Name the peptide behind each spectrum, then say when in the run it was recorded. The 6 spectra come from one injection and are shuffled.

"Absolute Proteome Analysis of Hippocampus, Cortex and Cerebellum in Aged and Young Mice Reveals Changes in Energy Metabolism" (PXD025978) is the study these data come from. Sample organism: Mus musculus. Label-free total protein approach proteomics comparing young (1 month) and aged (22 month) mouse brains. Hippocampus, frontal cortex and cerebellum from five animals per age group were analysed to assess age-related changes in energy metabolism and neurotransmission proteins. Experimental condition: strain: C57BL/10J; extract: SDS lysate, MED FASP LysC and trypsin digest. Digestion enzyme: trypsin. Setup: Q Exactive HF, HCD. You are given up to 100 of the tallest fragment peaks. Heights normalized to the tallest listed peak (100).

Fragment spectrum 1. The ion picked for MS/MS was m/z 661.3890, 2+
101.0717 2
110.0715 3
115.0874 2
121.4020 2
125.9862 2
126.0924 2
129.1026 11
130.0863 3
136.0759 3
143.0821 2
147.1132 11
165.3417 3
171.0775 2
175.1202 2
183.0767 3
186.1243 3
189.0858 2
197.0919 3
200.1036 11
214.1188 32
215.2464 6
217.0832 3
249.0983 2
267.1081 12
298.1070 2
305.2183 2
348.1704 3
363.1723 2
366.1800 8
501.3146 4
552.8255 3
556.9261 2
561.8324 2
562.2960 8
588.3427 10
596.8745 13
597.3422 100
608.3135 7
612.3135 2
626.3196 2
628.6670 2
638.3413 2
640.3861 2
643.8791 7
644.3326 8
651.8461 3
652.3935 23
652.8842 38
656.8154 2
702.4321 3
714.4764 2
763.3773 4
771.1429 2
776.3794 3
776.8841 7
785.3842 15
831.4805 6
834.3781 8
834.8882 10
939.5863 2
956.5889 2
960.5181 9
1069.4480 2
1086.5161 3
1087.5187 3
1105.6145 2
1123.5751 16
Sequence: EHVIEALRRAK
Confidence: very high
Not ruled out: none in contention
Interpreted peaks:
y1: 147.1132
y6: 714.4764
y8: 956.5889
y10²⁺: 596.8745
b2: 267.1081
b3: 366.1800
b5: 608.3135
b9²⁺: 552.8255
b10²⁺: 588.3427
y1-H2O: 129.1026
y1-NH3: 130.0863
y8-NH3: 939.5863
b2-H2O: 249.0983
b3-H2O: 348.1704
p-H2O²⁺: 652.3935
p-NH3²⁺: 652.8842
immonium H: 110.0715
tR = 27.4 min

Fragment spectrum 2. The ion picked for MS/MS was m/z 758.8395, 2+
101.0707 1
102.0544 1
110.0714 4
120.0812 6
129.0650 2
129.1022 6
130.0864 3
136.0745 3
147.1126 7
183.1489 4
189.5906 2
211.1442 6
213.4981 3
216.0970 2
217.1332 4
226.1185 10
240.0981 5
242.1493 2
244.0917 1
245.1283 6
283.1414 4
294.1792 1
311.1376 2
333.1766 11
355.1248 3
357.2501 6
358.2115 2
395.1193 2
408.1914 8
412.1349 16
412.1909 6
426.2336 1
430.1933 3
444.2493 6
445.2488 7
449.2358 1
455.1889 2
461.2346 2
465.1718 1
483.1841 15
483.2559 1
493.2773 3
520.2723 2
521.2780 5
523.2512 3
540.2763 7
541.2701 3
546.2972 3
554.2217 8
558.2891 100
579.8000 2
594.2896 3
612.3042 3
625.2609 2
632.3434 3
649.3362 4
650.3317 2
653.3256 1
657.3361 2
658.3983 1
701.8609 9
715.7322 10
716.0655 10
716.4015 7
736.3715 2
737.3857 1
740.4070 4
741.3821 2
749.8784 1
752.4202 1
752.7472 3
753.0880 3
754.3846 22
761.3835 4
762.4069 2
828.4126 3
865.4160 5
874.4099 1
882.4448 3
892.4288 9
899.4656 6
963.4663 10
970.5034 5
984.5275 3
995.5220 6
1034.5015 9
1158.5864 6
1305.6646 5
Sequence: (-17.03)-QQDGAAAMEM(+15.99)QPLK
Confidence: high
Not ruled out: none in contention
Interpreted peaks:
y1: 147.1126
y3: 357.2501
y5: 632.3434
y6: 761.3835
y7: 892.4288
y8: 963.4663
y9: 1034.5015
b2: 240.0981
b3: 355.1248
b5: 483.1841
b6: 554.2217
b7: 625.2609
y1-H2O: 129.1022
y1-NH3: 130.0864
y7-H2O: 874.4099
y8-CH4SO: 899.4656
y9-CH4SO: 970.5034
b4-NH3: 395.1193
b5-H2O: 465.1718
a5: 455.1889
immonium Q: 101.0707
immonium E: 102.0544
tR = 59.2 min

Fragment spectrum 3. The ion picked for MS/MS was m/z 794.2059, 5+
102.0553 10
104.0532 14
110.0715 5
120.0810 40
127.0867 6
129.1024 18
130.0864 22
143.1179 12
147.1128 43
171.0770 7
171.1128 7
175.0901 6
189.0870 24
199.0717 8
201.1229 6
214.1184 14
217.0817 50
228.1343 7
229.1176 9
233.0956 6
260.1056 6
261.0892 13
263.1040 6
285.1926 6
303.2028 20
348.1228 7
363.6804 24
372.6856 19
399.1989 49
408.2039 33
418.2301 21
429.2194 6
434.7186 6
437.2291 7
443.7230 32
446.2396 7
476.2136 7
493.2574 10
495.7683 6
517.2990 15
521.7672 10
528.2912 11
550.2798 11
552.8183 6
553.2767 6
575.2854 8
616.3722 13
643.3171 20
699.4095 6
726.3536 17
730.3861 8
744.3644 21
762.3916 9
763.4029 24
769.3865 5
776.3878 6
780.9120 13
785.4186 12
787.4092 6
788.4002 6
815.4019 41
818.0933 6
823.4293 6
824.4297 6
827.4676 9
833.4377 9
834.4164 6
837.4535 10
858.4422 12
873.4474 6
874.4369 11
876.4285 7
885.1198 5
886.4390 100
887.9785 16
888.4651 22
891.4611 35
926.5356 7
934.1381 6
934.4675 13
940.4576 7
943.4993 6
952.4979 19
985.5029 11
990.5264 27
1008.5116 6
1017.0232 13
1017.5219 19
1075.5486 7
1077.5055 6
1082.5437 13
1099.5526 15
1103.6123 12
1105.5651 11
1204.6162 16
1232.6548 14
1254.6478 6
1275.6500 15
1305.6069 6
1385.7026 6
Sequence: RGTGGVDTAAVGGVFDVSNADRLGFSEVELVQM(+15.99)VVDGVK
Confidence: very high
Not ruled out: none in contention
Interpreted peaks:
y1: 147.1128
y3: 303.2028
y4: 418.2301
y5: 517.2990
y6: 616.3722
y7: 763.4029
y8: 891.4611
y9: 990.5264
y9²⁺: 495.7683
y10: 1103.6123
y11: 1232.6548
y22²⁺: 1204.6162
b5: 429.2194
b6: 528.2912
b7: 643.3171
b8: 744.3644
b8²⁺: 372.6856
b9: 815.4019
b9²⁺: 408.2039
b10: 886.4390
b10²⁺: 443.7230
b11: 985.5029
b11²⁺: 493.2574
b12²⁺: 521.7672
b13: 1099.5526
b13²⁺: 550.2798
y1-H2O: 129.1024
y1-NH3: 130.0864
y3-H2O: 285.1926
y7-CH4SO: 699.4095
y8-CH4SO: 827.4676
y8-H2O: 873.4474
y8-NH3: 874.4369
y8-H2O²⁺: 437.2291
y9-CH4SO: 926.5356
b8-H2O: 726.3536
b8-H2O²⁺: 363.6804
b9-H2O²⁺: 399.1989
b10-H2O²⁺: 434.7186
a9: 787.4092
a10: 858.4422
AV-CO internal: 143.1179
AV internal: 171.1128
DT-CO internal: 189.0870
DT-H2O internal: 199.0717
EV-CO internal: 201.1229
GGV internal: 214.1184
DT internal: 217.0817
VQ internal: 228.1343
EV internal: 229.1176
FD internal: 263.1040
immonium E: 102.0553
immonium M: 104.0532
immonium F: 120.0810
tR = 105.1 min

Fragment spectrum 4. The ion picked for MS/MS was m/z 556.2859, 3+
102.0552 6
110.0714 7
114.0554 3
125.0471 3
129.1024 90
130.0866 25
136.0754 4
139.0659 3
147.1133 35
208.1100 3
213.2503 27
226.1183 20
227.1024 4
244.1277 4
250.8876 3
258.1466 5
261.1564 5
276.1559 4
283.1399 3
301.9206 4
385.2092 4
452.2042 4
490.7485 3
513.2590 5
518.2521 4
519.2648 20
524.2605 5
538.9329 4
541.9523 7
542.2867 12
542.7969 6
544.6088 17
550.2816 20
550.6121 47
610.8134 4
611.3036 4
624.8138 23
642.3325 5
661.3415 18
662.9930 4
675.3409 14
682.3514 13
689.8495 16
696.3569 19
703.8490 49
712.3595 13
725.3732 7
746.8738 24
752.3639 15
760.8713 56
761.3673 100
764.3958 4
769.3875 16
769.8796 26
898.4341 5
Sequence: (+42.01)-ANRGATRPNGPNTGNK
Confidence: very high
Not ruled out: none in contention
Interpreted peaks:
y1: 147.1133
y2: 261.1564
y9: 898.4341
y13²⁺: 642.3325
b1: 114.0554
b7²⁺: 385.2092
b9²⁺: 490.7485
b10²⁺: 519.2648
b12²⁺: 624.8138
b13²⁺: 675.3409
b14²⁺: 703.8490
b15²⁺: 760.8713
y1-H2O: 129.1024
y1-NH3: 130.0866
y2-NH3: 244.1277
b15-NH3²⁺: 752.3639
p-H2O³⁺: 550.2816
p-NH3³⁺: 550.6121
b15²⁺ 13C: 761.3673
tR = 16.4 min

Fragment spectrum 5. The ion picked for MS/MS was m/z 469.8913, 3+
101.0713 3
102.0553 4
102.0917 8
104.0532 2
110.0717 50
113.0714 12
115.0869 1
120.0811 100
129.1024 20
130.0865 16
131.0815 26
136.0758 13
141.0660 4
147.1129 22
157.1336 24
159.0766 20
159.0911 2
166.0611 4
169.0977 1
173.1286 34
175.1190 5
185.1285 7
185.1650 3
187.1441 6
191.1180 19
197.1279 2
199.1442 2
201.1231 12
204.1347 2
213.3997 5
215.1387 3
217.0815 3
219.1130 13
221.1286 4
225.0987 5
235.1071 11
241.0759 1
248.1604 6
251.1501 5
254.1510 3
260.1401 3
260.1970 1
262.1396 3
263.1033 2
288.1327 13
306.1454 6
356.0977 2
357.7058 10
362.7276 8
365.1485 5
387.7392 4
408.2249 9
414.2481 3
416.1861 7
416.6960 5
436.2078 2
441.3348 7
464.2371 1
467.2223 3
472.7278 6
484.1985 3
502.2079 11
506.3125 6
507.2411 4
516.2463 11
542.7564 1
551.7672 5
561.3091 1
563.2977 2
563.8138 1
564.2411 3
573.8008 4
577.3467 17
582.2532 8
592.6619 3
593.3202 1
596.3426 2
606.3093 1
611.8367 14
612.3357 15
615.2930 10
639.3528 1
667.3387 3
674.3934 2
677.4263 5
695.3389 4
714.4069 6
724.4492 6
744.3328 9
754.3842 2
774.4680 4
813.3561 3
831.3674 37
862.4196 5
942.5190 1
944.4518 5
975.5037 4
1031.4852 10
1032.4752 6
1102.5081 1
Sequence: GTFASLSELHCDK
Confidence: very high
Not ruled out: none in contention
Interpreted peaks:
y1: 147.1129
y2: 262.1396
y3: 365.1485
y4: 502.2079
y5: 615.2930
y6: 744.3328
y7: 831.3674
y7²⁺: 416.1861
y8: 944.4518
y8²⁺: 472.7278
y9: 1031.4852
y9²⁺: 516.2463
y10²⁺: 551.7672
b2: 159.0766
b3: 306.1454
y1-H2O: 129.1024
y1-NH3: 130.0865
y4-H2O: 484.1985
y7-H2O: 813.3561
y9-H2O²⁺: 507.2411
y10-H2O²⁺: 542.7564
b2-H2O: 141.0660
b3-H2O: 288.1327
a2: 131.0815
SL-CO internal: 173.1286
FA-CO internal: 191.1180
SL internal: 201.1231
SE internal: 217.0815
FA internal: 219.1130
HC internal: 241.0759
LH internal: 251.1501
SELH internal: 467.2223
immonium E: 102.0553
immonium H: 110.0717
immonium F: 120.0811
tR = 62.0 min

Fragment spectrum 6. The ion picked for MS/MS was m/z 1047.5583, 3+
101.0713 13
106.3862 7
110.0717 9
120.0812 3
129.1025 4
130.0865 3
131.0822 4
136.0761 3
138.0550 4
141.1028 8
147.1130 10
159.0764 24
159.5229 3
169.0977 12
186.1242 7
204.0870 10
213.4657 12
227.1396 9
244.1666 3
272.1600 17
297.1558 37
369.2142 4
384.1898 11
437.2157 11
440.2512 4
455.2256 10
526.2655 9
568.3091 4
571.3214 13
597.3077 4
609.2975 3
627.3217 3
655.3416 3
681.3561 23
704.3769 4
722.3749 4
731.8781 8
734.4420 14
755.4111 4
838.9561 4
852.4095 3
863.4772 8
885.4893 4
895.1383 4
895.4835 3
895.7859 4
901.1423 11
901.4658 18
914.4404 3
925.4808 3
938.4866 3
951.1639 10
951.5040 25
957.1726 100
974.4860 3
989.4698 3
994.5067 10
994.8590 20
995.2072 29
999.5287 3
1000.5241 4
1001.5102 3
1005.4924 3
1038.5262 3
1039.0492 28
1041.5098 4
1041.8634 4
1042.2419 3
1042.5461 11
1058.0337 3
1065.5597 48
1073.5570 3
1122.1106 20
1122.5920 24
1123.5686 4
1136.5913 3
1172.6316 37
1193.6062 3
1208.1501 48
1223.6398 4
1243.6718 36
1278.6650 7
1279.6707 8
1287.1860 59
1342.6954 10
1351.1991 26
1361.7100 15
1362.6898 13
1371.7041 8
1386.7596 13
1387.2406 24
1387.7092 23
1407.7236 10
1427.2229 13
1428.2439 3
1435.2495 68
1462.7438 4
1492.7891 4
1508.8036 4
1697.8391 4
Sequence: SALPAQSAATLPARTLETPAAQMEGFLNRK
Confidence: very high
Not ruled out: none in contention
Interpreted peaks:
y1: 147.1130
y6: 734.4420
y7: 863.4772
y8: 994.5067
y9: 1122.5920
y10: 1193.6062
y10²⁺: 597.3077
y12: 1361.7100
y12²⁺: 681.3561
y13: 1462.7438
y13²⁺: 731.8781
y19²⁺: 1065.5597
y20²⁺: 1122.1106
y21²⁺: 1172.6316
y22²⁺: 1208.1501
y23²⁺: 1243.6718
y24²⁺: 1287.1860
y25²⁺: 1351.1991
y27²⁺: 1435.2495
y27³⁺: 957.1726
b2: 159.0764
b3: 272.1600
b4: 369.2142
b5: 440.2512
b6: 568.3091
b7: 655.3416
b27²⁺: 1362.6898
y1-H2O: 129.1025
y1-NH3: 130.0865
y24-NH3²⁺: 1278.6650
y25-NH3²⁺: 1342.6954
b25-H2O²⁺: 1223.6398
a2: 131.0822
a3: 244.1666
p-NH3³⁺: 1041.8634
PA-CO internal: 141.1028
PA internal: 169.0977
PAQ internal: 297.1558
PAQS internal: 384.1898
PAQSA internal: 455.2256
PAQSAA internal: 526.2655
immonium Q: 101.0713
immonium F: 120.0812
tR = 95.0 min